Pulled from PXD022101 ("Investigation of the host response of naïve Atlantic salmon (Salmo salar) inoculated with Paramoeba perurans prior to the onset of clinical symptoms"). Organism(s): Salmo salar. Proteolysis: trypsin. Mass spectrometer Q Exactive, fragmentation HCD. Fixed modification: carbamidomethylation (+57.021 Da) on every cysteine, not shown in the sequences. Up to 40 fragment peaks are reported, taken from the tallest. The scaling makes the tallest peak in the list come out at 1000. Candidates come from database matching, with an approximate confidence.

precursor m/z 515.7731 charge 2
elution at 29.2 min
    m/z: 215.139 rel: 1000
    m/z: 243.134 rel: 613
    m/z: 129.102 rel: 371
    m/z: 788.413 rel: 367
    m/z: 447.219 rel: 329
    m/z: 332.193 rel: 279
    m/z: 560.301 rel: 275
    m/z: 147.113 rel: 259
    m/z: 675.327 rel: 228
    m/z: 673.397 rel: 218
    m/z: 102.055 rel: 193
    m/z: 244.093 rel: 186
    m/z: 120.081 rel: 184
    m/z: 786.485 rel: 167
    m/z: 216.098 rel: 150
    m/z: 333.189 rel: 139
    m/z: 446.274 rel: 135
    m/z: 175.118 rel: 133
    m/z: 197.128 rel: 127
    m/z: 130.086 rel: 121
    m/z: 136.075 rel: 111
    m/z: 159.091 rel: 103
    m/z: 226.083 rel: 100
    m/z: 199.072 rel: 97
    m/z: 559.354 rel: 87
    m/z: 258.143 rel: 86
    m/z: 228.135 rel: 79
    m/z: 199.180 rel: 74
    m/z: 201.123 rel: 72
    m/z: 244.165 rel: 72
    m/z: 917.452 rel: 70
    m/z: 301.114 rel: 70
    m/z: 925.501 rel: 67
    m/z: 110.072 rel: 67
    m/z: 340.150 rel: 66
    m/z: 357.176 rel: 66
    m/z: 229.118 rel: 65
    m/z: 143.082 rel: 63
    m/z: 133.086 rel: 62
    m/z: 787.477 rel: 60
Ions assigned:
- 147.113: y1 +K
- 332.193: y3 +GQ
- 447.219: y4 +N[+0.9840]
- 560.301: y5 +L
- 675.327: y6 +D
- 788.413: y7 +I
- 917.452: y8 +E
- 243.134: b2 +LE
- 129.102: y1-H2O
- 130.086: y1-NH3
- 258.143: y2-NH3
- 215.139: a2
- 201.123: internal ID-CO
- 229.118: internal ID
- 301.114: internal N[+0.9840]GQ
- 102.055: E immonium
Sequence: LEIDLN[+0.9840]GQK
Estimated confidence: 0.99
Alternatives: none
PTMs: deamidation on N6
Formula: C44H75N11O17
Calculated monoisotopic mass: 1029.5342 Da
Matched intensity: 63%
Protein match: Complement C4 (LOC106573398, A0ABM3EVL7)
Location: 570-578
Species: Salmo salar